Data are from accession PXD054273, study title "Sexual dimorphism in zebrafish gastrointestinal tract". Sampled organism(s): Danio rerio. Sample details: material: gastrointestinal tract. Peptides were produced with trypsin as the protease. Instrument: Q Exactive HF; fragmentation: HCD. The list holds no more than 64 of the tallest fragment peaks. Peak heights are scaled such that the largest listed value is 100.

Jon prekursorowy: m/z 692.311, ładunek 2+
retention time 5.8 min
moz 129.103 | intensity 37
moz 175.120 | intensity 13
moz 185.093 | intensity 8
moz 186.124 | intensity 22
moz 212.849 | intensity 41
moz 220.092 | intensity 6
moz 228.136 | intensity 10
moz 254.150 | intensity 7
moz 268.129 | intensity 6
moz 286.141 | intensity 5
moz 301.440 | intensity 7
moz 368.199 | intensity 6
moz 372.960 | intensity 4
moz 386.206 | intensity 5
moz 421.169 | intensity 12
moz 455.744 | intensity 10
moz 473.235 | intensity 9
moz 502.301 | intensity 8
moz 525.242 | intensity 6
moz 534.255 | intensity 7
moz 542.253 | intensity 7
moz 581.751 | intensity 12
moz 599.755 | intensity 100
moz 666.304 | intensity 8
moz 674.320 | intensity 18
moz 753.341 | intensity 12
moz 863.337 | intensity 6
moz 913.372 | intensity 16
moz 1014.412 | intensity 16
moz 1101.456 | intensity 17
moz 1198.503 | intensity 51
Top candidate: GKPSTC(cam)SSTSSER (prob. 99%)
Explained intensity: 56%; Bonds covered: 7 of 12; Protein match: Disintegrin and metalloproteinase domain-containing protein 10 (adam10a, A0A1D5NT24); Location: 614-626; Measured neutral mass: 1382.607 Da; Order taken from the database: G1-K2, S8-E12
Peaks accounted for: 175.12 y1, 185.09 int PS, 186.12 b2, 268.13 int PST-H2O, 286.14 int PST, 599.76 y11++, 666.30 y6, 753.34 y7, 913.37 y8, 1014.41 y9, 1101.46 y10, 1198.50 y11